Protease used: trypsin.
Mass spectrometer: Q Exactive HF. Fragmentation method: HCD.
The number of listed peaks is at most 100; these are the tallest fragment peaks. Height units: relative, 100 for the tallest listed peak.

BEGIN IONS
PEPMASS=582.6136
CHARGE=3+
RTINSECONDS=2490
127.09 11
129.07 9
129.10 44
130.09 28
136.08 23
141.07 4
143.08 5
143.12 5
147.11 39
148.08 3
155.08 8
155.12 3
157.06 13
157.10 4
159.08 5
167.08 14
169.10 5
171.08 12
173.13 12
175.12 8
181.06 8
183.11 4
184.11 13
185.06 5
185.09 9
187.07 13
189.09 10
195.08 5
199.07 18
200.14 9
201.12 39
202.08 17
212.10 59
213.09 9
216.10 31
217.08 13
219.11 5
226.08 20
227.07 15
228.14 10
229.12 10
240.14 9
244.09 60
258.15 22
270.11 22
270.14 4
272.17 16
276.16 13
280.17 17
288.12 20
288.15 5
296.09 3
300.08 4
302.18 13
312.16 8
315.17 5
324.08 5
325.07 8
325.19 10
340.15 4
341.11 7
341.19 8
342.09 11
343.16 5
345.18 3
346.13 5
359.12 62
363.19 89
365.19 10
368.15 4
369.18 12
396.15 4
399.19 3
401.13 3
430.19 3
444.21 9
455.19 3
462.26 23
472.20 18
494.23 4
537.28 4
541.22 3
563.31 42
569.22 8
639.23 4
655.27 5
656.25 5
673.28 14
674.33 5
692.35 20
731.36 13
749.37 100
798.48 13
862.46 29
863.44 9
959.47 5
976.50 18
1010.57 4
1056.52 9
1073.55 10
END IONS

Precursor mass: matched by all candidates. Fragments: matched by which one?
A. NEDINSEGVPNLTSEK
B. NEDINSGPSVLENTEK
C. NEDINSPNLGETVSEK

The answer is C, NEDINSPNLGETVSEK.

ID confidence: 99%
Annotated peaks: 147.11: y1; 276.16: y2; 363.19: y3; 462.26: y4; 563.31: y5; 692.35: y6; 749.37: y7; 862.46: y8; 976.50: y9; 1073.55: y10; 537.28: y10++; 244.09: b2; 359.12: b3; 472.20: b4; 673.28: b6; 129.10: y1-H2O; 130.09: y1-NH3; 258.15: y2-H2O; 345.18: y3-H2O; 674.33: y6-H2O; 731.36: y7-H2O; 959.47: y9-NH3; 1056.52: y10-NH3; 226.08: b2-H2O; 227.07: b2-NH3; 341.11: b3-H2O; 342.09: b3-NH3; 569.22: b5-NH3; 655.27: b6-H2O; 656.25: b6-NH3; 216.10: a2; 157.10: internal SP-CO; 159.08: internal GE-CO; 167.08: internal SP-H2O; 173.13: internal TV-CO; 183.11: internal TV-H2O; 184.11: internal PN-CO; 185.09: internal SP; 187.07: internal GE; 189.09: internal SE-CO; 199.07: internal SE-H2O; 200.14: internal IN-CO; 201.12: internal TV; 202.08: internal NS; 212.10: internal PN; 217.08: internal SE; 228.14: internal IN; 229.12: internal DI; 270.11: internal GET-H2O; 288.12: internal GET; 288.15: internal TVS; 315.17: internal INS; 325.19: internal PNL; 343.16: internal DIN; 430.19: internal DINS